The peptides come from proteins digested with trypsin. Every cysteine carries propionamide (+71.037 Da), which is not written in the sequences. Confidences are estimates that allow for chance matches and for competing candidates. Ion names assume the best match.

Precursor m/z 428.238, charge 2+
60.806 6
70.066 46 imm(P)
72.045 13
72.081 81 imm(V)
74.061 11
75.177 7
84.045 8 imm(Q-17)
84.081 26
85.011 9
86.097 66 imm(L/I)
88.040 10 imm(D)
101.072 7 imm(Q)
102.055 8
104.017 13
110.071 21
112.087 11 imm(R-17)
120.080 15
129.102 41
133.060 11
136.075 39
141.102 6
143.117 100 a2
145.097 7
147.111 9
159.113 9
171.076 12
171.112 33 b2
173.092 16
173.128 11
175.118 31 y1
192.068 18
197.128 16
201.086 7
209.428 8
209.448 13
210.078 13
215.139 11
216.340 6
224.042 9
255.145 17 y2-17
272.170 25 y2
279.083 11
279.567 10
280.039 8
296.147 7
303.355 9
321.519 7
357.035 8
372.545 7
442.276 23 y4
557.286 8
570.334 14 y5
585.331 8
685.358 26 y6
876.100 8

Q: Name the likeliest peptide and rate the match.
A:
* AVDQGLPR (99%)